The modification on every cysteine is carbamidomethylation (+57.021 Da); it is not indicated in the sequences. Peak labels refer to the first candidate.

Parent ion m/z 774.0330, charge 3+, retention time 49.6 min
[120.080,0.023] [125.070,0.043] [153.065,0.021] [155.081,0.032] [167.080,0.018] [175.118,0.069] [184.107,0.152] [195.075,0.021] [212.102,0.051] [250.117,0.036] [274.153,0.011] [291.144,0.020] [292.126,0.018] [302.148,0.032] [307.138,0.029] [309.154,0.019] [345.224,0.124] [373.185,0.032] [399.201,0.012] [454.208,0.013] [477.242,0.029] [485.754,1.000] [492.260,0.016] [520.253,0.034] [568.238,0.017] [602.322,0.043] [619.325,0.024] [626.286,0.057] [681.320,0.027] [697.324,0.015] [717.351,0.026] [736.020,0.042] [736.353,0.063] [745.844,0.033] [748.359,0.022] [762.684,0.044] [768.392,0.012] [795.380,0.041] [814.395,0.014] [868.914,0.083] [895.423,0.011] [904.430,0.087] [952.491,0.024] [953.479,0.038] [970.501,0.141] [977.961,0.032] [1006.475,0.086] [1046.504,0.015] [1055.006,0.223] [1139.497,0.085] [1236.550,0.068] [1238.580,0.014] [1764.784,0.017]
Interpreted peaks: 485.754 y9++; 1055.006 y19++; 184.107 a2+; 970.501 y9+; 345.224 y3+; 904.430 y16++; 1006.475 y18++; 868.914 y15++; 175.118 y1+; 736.353 y20+++ isotope; 626.286 int(PRDAAD); 212.102 b2+; 602.322 y6+; 736.020 y20+++; 795.380 y14++; 953.479 y9-NH3+; 520.253 int(PGFAF); 745.844 y13++; 155.081 int(PG); 977.961 y17++; 373.185 int(PGFA); 302.148 int(PGF); 477.242 y9-NH3++; 681.320 y12++; 717.351 y7+; 619.325 int(PGFAFV); 952.491 y9-H2O+; 120.080 imm(F); 195.075 b2-NH3+; 291.144 b3-H2O+; 309.154 b3+; 292.126 b3-NH3+; 399.201 int(PPGF)
Candidate peptides:
#1 NPPGFAFVEFEDPRDAADAVR 99%
Modifications: none
Molecular formula: C104H150N28O33
Calculated monoisotopic mass: 2319.0920 Da
Explained intensity: 84%
Bonds covered: 14 of 20
From protein: Serine/arginine-rich splicing factor 3 (SRSF3, P84103)
Protein positions: 44-64
Species: Homo sapiens
Neutral mass: 2319.077 Da

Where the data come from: The sample was obtained from Homo sapiens. Sample details: strain: A549; material: cell lysate immunoprecipitate; genotype: FGFR3 overexpression; extract: anti-FLAG immunoprecipitation. Enzyme used for proteolysis: trypsin. Tandem mass spectra were obtained on Orbitrap Exploris 480 by means of HCD fragmentation.